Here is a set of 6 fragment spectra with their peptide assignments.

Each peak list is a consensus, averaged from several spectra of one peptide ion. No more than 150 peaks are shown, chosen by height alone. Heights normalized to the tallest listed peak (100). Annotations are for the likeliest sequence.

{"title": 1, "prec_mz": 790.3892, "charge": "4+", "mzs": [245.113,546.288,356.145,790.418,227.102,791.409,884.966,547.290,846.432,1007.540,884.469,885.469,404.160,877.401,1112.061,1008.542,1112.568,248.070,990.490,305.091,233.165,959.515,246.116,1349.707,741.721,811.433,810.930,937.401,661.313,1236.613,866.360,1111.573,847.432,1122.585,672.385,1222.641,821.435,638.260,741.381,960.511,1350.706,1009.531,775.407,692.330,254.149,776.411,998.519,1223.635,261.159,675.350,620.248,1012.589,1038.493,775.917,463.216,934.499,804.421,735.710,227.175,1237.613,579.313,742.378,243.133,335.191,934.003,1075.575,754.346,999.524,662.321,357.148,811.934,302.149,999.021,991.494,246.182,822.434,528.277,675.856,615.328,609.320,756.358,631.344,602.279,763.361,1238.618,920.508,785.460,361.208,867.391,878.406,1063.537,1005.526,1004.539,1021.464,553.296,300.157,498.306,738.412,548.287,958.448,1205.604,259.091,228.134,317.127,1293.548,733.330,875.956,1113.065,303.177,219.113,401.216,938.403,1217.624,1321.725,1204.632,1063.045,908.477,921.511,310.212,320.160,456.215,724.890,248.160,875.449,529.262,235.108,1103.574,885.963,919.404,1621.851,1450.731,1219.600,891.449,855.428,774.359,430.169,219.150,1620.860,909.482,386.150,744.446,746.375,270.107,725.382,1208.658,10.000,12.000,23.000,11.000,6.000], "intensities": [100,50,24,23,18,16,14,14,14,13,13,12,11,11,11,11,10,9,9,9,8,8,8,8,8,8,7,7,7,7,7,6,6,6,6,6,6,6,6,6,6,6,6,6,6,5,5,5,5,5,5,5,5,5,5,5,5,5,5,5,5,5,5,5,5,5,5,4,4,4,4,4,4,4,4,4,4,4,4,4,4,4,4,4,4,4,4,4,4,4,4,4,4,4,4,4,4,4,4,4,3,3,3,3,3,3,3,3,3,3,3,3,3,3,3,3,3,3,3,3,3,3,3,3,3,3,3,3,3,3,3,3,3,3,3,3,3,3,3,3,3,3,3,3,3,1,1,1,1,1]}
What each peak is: y2 (248.160) | y3 (335.191) | y5 (546.288) | y6 (661.313) | y8 (846.432) | y9 (959.515) | y10 (1122.585) | y11 (1236.613) | y12 (1349.707) | y12++ (675.350) | y13++ (724.890) | y14++ (775.407) | y15 (1620.860) | y15++ (810.930) | y16++ (884.469) | y17++ (934.003) | y18++ (998.519) | y19++ (1063.045) | y20++ (1111.573) | y20+++ (741.381) | b2 (248.070) | b3 (305.091) | b4 (404.160) | b6 (638.260) | b8 (866.360) | b9 (937.401) | y5-H2O (528.277) | y5-NH3 (529.262) | y11-NH3 (1219.600) | y16-H2O++ (875.449) | b4-H2O (386.150) | b6-H2O (620.248) | b7-H2O (733.330) | b9-H2O (919.404) | int(LDA) (300.157) | int(FAT-H2O) (302.149) | int(C(cam)GV) (317.127) | int(FAT) (320.160) | int(PEE) (356.145) | int(SFLD) (463.216) | int(PEEVF) (602.279) | int(PEE) isotope (357.148) | y5 isotope (547.290) | y5 2nd isotope (548.287) | y6 isotope (662.321) | y12++ isotope (675.856) | y13++ isotope (725.382) | y20+++ isotope (741.721) | y14++ isotope (775.917) | y14++ 2nd isotope (776.411) | y15++ isotope (811.433) | y15++ 2nd isotope (811.934) | y8 isotope (847.432) | y16-H2O++ isotope (875.956) | y16++ isotope (884.966) | y16++ 2nd isotope (885.469) | y16++ 3rd isotope (885.963) | y17++ isotope (934.499) | b9 isotope (938.403) | y9 isotope (960.511) | y18++ isotope (999.021) | y18++ 2nd isotope (999.524) | y19++ isotope (1063.537) | y20++ isotope (1112.061) | y20++ 2nd isotope (1112.568) | y20++ 3rd isotope (1113.065) | y11 isotope (1237.613) | y11 2nd isotope (1238.618) | y12 isotope (1350.706) | y15 isotope (1621.851)
Leading candidate: SC(cam)GVSFLDAPEEVFATVLNYLGKDPNSTK [99%]
Calculated mass: 3157.5278 Da | Share of listed intensity explained: 50%

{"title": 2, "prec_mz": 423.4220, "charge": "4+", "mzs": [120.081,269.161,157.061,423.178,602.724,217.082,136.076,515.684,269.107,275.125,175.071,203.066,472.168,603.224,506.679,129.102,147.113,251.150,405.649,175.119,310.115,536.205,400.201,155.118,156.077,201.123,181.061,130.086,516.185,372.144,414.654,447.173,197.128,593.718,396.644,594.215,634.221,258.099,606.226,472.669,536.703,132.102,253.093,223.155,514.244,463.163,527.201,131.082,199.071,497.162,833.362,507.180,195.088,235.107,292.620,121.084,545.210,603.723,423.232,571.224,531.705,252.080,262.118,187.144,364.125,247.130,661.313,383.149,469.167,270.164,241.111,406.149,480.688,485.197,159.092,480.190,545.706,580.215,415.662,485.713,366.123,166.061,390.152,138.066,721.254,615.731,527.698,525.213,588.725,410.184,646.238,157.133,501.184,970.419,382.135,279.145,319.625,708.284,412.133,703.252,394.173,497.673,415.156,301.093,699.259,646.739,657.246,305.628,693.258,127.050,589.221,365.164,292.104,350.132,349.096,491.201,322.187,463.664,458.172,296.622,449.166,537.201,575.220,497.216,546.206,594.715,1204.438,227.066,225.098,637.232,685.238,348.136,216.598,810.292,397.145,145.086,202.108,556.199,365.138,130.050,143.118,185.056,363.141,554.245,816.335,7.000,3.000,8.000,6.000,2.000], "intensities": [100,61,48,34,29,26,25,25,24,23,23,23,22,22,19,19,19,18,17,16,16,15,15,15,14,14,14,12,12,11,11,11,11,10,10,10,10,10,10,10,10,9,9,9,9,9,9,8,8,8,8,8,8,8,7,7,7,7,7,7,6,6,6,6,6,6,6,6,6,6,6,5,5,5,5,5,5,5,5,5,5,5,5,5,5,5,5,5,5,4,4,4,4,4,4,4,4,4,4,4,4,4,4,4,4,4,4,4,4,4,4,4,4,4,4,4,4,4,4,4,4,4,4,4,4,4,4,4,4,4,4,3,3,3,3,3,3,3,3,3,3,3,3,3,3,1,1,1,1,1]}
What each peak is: y1 (132.102) | y2 (269.161) | y3 (400.201) | y4 (514.244) | y5 (661.313) | y7 (833.362) | y8 (970.419) | y8++ (485.713) | y9++ (554.245) | b2 (203.066) | b6 (721.254) | b8++ (458.172) | b9++ (515.684) | b11++ (646.238) | y2-H2O (251.150) | y4-NH3 (497.216) | y7-NH3 (816.335) | b2-H2O (185.056) | b8-H2O++ (449.166) | b9-H2O++ (506.679) | b10-H2O++ (580.215) | b11-H2O++ (637.232) | a2 (175.071) | a6 (693.258) | int(HGD) (310.115) | int(EDH-H2O) (364.125) | int(EDH) (382.135) | int(NMH) (383.149) | int(DHH) (390.152) | int(HHGD) (447.173) | int(DEDH) (497.162) | immonium F (120.081) | immonium F isotope (121.084) | y2 isotope (270.164) | b9-H2O++ isotope (507.180) | b9++ isotope (516.185) | b11++ isotope (646.739)
Leading candidate: SDEDHHHGDFNMHL [99%]
Calculated mass: 1689.6590 Da | Share of listed intensity explained: 34%

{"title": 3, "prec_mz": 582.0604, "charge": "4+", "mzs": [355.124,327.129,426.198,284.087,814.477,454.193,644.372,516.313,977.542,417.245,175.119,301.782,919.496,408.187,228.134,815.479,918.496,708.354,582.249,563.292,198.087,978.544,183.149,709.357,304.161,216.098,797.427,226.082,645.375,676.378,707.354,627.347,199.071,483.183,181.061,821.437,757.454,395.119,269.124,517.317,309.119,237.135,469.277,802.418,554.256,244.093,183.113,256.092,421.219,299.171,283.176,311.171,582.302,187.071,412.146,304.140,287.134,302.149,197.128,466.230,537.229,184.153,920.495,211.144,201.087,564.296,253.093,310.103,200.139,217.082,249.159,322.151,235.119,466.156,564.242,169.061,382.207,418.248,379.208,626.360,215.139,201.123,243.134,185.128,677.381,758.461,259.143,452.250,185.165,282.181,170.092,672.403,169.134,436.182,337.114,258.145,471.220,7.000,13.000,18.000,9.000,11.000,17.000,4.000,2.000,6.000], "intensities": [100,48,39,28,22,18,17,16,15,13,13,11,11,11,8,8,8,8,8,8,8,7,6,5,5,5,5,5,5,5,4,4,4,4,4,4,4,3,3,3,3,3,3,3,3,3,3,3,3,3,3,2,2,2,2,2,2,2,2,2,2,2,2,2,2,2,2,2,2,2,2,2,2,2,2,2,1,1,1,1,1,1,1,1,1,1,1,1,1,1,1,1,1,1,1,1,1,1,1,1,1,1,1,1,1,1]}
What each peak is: y1 (175.119) | y2 (304.161) | y3 (417.245) | y4 (516.313) | y5 (644.372) | y6 (757.454) | y7 (814.477) | y8 (977.542) | b3 (322.151) | b4 (421.219) | b6 (563.292) | b7 (676.378) | y2-NH3 (287.134) | y5-H2O (626.360) | y5-NH3 (627.347) | b3-H2O (304.140) | b9-H2O (802.418) | b10-H2O++ (466.230) | int(GGT-H2O) (198.087) | int(GGT) (216.098) | int(LGS) (258.145) | int(GLQ) (299.171) | int(HVAA) (379.208) | y3 isotope (418.248) | y4 isotope (517.317) | b6 isotope (564.296) | y5 isotope (645.375) | b7 isotope (677.381) | y6 isotope (758.461) | y7 isotope (815.479) | y8 isotope (978.544)
Leading candidate: SPHVAALGSEAGGTLYGLQVLER [99%]
Calculated mass: 2324.2125 Da | Share of listed intensity explained: 30%

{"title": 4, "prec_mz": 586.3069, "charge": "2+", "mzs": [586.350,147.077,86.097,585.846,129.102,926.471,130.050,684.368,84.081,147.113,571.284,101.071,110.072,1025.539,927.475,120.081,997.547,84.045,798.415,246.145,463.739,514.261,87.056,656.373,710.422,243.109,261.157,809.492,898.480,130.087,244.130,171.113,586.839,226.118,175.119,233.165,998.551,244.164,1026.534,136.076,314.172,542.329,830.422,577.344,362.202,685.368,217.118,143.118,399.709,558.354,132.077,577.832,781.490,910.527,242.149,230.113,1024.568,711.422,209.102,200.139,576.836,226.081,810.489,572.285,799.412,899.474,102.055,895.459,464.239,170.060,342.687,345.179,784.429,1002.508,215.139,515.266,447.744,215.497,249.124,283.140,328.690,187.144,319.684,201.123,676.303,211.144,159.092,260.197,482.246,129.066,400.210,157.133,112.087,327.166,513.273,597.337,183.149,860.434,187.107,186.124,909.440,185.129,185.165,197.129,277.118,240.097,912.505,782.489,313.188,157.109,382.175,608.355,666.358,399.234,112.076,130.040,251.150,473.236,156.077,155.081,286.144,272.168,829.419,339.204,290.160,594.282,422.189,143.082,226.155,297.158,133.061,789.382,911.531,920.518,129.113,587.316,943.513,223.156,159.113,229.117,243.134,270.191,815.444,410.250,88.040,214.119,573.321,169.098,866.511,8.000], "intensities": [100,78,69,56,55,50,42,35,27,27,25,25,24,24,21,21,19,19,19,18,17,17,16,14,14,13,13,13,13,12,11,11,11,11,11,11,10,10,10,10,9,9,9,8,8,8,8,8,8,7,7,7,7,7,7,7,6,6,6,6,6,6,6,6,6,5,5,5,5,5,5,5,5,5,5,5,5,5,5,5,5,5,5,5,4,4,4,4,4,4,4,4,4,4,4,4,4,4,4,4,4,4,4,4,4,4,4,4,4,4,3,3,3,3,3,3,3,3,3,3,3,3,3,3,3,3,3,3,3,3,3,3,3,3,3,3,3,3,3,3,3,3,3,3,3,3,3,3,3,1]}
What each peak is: y1 (147.077) | y2 (246.145) | b2 (270.191) | b3 (399.234) | b4 (514.261) | b5 (571.284) | b5++ (286.144) | b6 (684.368) | b6++ (342.687) | b7 (798.415) | b7++ (399.709) | b8 (926.471) | b8++ (463.739) | b9 (1025.539) | b9++ (513.273) | y1-H2O (129.066) | y1-NH3 (130.050) | y2-NH3 (229.117) | b6-H2O (666.358) | b8-NH3 (909.440) | a1 (129.113) | a6 (656.373) | a8 (898.480) | a9 (997.547) | immonium E-H2O (84.045) | immonium L/I (86.097) | immonium N (87.056) | immonium D (88.040) | immonium Q (101.071) | immonium E (102.055) | immonium R-NH3 (112.087) | b7++ isotope (400.210) | b8++ isotope (464.239) | b4 isotope (515.266) | b5 isotope (572.285) | b6 isotope (685.368) | b7 isotope (799.412) | a8 isotope (899.474) | b8 isotope (927.475) | a9 isotope (998.551) | b9 isotope (1026.534)
Leading candidate: RIEDGINQVQ [99%]
Calculated mass: 1170.5993 Da | Share of listed intensity explained: 43%

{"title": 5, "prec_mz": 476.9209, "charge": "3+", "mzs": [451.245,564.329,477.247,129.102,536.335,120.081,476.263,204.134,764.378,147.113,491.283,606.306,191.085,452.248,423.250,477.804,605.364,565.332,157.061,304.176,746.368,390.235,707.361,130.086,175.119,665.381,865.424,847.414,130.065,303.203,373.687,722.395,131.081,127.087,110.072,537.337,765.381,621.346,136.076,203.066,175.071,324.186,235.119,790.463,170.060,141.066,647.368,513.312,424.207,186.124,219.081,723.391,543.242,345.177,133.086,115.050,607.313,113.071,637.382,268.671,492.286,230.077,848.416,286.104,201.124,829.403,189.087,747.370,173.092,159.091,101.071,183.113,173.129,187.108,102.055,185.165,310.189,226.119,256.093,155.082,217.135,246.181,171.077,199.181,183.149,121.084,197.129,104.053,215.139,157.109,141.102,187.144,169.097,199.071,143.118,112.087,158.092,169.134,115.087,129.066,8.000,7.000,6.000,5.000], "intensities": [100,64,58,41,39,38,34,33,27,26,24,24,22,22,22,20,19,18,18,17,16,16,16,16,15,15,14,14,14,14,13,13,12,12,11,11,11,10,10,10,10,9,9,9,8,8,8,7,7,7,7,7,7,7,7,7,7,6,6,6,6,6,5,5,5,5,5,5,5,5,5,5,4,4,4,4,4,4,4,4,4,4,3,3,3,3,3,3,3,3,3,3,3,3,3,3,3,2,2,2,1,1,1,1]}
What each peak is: y1 (147.113) | y2 (204.134) | y3 (303.203) | y4 (390.235) | y5 (491.283) | y6 (606.306) | y7 (707.361) | y8 (764.378) | y9 (865.424) | b2 (304.176) | b3 (451.245) | b4 (564.329) | b5 (665.381) | b6 (722.395) | y1-H2O (129.102) | y1-NH3 (130.086) | y2-H2O (186.124) | y2-NH3 (187.108) | y7-H2O++ (345.177) | y8-H2O (746.368) | y8-H2O++ (373.687) | y9-H2O (847.414) | y9-H2O++ (424.207) | b5-H2O (647.368) | b5-H2O++ (324.186) | a3 (423.250) | a4 (536.335) | a5 (637.382) | int(TS-H2O) (171.077) | int(IT-CO) (187.144) | int(TS) (189.087) | int(IT-H2O) (197.129) | int(IT) (215.139) | immonium R-NH3 (112.087) | immonium F (120.081) | immonium F isotope (121.084) | b3 isotope (452.248) | y5 isotope (492.286) | a4 isotope (537.337) | b4 isotope (565.332) | y6 isotope (607.313) | b6 isotope (723.391) | y8-H2O isotope (747.370) | y8 isotope (765.381) | y9-H2O isotope (848.416)
Leading candidate: RFFITGTDTSVGK [99%]
Calculated mass: 1427.7409 Da | Share of listed intensity explained: 62%

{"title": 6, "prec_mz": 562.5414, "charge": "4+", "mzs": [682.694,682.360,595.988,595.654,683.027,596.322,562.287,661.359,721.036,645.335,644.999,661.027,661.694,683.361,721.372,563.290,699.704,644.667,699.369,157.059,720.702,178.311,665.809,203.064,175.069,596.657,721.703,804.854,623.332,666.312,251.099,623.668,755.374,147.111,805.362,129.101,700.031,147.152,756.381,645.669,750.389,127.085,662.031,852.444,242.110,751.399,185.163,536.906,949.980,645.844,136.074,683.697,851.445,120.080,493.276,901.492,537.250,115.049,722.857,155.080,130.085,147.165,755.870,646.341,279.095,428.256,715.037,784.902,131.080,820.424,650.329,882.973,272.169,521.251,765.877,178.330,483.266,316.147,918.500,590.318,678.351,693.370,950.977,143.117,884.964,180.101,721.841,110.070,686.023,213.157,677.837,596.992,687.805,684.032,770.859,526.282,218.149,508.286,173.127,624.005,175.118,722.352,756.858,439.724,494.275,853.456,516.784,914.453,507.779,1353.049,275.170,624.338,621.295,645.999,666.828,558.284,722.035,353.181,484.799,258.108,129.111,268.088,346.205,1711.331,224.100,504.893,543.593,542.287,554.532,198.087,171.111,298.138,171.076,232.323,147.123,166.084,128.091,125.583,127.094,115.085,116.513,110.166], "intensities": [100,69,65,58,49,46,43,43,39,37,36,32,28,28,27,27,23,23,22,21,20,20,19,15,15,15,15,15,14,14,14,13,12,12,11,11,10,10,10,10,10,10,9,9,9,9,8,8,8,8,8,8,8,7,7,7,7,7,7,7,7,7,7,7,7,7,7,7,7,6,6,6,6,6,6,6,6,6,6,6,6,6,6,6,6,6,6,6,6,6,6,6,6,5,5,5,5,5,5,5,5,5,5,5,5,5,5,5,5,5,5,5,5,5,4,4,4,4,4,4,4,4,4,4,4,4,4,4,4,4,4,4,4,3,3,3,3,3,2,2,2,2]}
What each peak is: y1 (147.111) | y2 (218.149) | y3 (275.170) | y4 (346.205) | y5 (493.276) | y16+++ (595.654) | y17+++ (644.667) | y18+++ (682.360) | y19+++ (720.702) | b2 (203.064) | b3 (316.147) | y1-H2O (129.101) | y1-NH3 (130.085) | b3-H2O (298.138) | a2 (175.069) | p-NH3++++ (558.284) | immonium F (120.080) | immonium R (129.111) | y5 isotope (494.275) | y16+++ isotope (595.988) | y16+++ 2nd isotope (596.322) | y16+++ 3rd isotope (596.657) | y17+++ isotope (644.999) | y17+++ 2nd isotope (645.335) | y17+++ 3rd isotope (645.669) | y18+++ isotope (682.694) | y18+++ 2nd isotope (683.027) | y18+++ 3rd isotope (683.361) | y19+++ isotope (721.036) | y19+++ 2nd isotope (721.372) | y19+++ 3rd isotope (721.703)
Leading candidate: SDLM(ox)PIREERPTDVVFAGAK [90%]
Calculated mass: 2246.1365 Da | Share of listed intensity explained: 45%

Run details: The sample analysed here came from Escherichia coli. Fragmentation was carried out by HCD.